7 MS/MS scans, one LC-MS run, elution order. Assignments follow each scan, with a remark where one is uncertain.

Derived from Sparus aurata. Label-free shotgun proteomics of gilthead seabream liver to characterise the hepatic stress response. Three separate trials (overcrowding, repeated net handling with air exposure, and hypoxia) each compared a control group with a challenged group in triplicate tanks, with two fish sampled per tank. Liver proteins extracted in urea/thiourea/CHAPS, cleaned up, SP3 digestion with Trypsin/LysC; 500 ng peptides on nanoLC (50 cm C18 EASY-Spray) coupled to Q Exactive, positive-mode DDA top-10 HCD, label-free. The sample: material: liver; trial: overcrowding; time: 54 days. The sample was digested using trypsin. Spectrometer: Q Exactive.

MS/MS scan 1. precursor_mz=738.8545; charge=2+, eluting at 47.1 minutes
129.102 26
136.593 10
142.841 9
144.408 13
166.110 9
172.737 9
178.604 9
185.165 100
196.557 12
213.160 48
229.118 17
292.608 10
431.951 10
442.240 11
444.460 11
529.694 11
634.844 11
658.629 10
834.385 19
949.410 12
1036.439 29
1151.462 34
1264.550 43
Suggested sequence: LVLDSDSQEEVDK, probability 90%
Identified fragments:
- 185.165: a2
- 213.160: b2
- 1264.550: y11
- 1151.462: y10
- 1036.439: y9
- 129.102: y1-H2O
- 834.385: y7
- 229.118: int(LD)
- 949.410: y8

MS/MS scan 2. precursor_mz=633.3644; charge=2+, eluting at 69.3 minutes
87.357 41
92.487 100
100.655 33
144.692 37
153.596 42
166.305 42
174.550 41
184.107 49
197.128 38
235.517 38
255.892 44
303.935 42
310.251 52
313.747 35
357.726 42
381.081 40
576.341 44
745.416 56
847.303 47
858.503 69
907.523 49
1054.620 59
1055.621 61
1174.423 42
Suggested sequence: NPPVLIPSSVSR, probability 90%
Identified fragments:
- 858.503: y8
- 1055.621: y10 M+1
- 1054.620: y10
- 745.416: y7
- 184.107: a2
- 576.341: y11++

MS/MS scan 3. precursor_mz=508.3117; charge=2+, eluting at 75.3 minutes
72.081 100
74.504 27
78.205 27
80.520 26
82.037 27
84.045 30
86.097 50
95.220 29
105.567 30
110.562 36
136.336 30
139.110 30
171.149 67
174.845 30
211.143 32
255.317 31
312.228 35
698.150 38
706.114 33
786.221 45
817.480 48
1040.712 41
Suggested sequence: VVLSVLTER, probability 90%
Identified fragments:
- 72.081: immonium V
- 171.149: a2
- 86.097: immonium L/I
- 817.480: y7
- 312.228: b3
- 84.045: immonium E-H2O

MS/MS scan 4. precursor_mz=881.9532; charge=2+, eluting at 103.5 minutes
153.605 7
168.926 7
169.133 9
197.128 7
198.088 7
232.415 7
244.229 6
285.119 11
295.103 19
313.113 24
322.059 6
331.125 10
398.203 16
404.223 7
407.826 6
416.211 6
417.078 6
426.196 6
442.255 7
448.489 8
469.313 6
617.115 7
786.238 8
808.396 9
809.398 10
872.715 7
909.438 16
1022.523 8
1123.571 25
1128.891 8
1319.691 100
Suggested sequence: EGGSIPVTLTFQEATGR, probability 90%
Identified fragments:
- 1319.691: y12
- 1123.571: y10
- 313.113: b4-H2O
- 909.438: y8
- 331.125: b4
- 169.133: int(PV-CO)
- 808.396: y7
- 1022.523: y9
- 404.223: y4
- 197.128: int(PV)
- 426.196: b5-H2O

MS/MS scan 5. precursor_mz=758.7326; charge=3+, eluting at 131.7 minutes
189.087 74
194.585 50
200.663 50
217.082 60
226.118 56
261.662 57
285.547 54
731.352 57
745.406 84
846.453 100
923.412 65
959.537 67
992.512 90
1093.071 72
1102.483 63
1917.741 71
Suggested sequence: SEAALSTALSQNAALTAELADVK, probability 60%
Identified fragments:
- 846.453: y8
- 745.406: y7
- 189.087: a2
- 959.537: y9
- 217.082: b2
- 731.352: b8

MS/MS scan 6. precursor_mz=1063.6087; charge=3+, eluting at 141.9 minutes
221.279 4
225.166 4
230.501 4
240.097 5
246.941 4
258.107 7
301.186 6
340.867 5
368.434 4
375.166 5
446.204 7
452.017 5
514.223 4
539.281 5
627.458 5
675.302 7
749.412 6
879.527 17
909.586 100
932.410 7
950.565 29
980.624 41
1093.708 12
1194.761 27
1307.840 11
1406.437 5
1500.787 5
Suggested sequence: KPEIAQVIAPYNATGAEQLTLAPGQLILIR, probability 90%
Identified fragments:
- 909.586: y8
- 980.624: y9
- 950.565: b9
- 1194.761: y11
- 879.527: b8
- 1093.708: y10
- 1307.840: y12
- 258.107: int(EQ)
- 446.204: int(APYN)
- 749.412: b7-NH3
- 627.458: y5
- 375.166: int(PYN)
- 539.281: int(PEIAQ)
- 240.097: int(EQ-H2O)

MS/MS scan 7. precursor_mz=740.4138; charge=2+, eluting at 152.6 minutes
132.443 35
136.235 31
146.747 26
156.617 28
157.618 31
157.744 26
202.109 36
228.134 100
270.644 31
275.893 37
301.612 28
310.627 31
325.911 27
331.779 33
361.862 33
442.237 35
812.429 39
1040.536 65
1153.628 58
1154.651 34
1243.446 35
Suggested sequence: INVLDIFYDLVR, probability 90%
Identified fragments:
- 228.134: b2
- 1040.536: y8
- 1153.628: y9
- 812.429: y6